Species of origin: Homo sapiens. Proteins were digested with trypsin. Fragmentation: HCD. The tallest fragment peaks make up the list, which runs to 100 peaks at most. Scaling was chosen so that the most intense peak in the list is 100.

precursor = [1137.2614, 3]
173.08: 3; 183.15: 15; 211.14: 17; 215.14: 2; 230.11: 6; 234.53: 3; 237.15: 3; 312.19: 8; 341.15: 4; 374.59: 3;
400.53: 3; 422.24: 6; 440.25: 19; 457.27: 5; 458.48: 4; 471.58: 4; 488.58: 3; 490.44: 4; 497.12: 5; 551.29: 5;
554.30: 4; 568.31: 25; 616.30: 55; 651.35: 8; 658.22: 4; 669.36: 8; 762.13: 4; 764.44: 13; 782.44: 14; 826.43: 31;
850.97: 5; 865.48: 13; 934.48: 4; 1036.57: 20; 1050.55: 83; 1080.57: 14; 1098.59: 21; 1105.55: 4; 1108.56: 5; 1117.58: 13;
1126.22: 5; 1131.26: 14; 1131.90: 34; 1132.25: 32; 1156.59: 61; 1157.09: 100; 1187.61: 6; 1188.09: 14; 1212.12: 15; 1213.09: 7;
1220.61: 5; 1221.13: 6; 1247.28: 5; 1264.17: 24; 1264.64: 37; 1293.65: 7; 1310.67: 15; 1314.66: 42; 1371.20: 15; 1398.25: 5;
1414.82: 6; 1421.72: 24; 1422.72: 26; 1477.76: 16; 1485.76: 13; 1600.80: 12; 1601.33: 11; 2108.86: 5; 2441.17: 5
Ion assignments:
* 616.30 = y6
* 826.43 = y8 +PL
* 1036.57 = y10 +PL
* 1414.82 = y14
* 1050.55 = y20 2+
* 1156.59 = y22 2+ +PD
* 1220.61 = y23 2+ +Q
* 1314.66 = y25 2+ +TS
* 1371.20 = y26 2+ +L
* 1421.72 = y27 2+ +T
* 1485.76 = y28 2+ +Q
* 211.14 = b2 +PL
* 312.19 = b3 +T
* 440.25 = b4 +Q
* 568.31 = b5 +Q
* 669.36 = b6 +T
* 782.44 = b7 +L
* 1098.59 = b10 +TSQ
* 1310.67 = b12 +PD
* 1187.61 = b22 2+
* 1212.12 = y23-NH3 2+
* 422.24 = b4-H2O
* 551.29 = b5-NH3
* 651.35 = b6-H2O
* 764.44 = b7-H2O
* 865.48 = b8-H2O
* 1080.57 = b10-H2O
* 1293.65 = b12-NH3
* 183.15 = a2
* 1131.26 = prec-H2O 3+
* 215.14 = internal LT
* 230.11 = internal TQ
* 341.15 = internal QPD
* 1157.09 = y22 2+ isotope
ID: PLTQQTLTSQPDPSSEERPPALPLPLPGGEEK
Est. probability: 90%
Mass error: +6.2 ppm | Cleavages seen: 13 of 31 | Species: Homo sapiens